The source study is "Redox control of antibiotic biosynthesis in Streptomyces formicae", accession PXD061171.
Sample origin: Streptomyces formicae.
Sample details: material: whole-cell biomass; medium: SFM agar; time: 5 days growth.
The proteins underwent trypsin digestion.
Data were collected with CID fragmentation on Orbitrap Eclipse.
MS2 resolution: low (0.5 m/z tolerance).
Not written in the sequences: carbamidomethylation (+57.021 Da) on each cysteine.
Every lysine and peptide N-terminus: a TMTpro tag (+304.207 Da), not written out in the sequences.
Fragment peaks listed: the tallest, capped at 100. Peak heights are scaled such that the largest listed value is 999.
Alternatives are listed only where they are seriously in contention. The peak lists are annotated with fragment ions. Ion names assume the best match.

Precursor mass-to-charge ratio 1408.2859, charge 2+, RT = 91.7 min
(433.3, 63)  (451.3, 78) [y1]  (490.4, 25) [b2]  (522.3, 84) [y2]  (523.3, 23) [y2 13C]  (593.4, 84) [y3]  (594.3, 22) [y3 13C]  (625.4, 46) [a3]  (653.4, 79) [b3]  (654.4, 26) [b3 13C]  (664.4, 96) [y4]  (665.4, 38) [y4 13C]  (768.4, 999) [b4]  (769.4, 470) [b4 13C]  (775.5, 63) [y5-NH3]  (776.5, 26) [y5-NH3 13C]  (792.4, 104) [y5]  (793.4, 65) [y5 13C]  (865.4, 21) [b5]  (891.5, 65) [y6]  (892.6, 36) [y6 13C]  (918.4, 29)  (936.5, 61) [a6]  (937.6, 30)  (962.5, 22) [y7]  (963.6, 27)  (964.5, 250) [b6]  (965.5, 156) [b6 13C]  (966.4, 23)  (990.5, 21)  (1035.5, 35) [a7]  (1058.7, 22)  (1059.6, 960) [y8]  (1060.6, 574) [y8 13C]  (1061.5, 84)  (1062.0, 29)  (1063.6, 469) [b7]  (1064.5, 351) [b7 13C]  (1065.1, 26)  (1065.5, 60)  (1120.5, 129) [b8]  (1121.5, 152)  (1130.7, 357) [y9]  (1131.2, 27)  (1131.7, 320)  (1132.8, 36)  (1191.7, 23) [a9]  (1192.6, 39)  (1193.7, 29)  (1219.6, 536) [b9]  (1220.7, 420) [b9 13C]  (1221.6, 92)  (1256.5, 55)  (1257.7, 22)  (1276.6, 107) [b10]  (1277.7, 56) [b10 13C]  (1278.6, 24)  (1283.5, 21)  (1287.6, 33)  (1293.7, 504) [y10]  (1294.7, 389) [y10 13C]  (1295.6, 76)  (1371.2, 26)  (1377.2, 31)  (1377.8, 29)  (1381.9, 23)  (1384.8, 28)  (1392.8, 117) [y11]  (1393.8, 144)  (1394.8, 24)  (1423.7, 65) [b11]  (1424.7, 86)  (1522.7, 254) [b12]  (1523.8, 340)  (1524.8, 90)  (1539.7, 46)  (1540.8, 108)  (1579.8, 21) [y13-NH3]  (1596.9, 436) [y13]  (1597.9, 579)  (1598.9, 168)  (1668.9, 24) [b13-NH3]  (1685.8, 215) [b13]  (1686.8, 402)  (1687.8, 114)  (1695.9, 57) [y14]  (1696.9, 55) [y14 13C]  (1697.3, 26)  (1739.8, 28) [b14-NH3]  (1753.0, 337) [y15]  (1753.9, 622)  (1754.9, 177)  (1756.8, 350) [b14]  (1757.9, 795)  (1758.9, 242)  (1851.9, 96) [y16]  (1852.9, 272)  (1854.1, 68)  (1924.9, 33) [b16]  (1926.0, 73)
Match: QGYDPVVGVGFVYAPAVQAAAK, probability 99%
Mods: only the fixed ones
Intensity explained: 63%
Precursor neutral mass: 2814.557 Da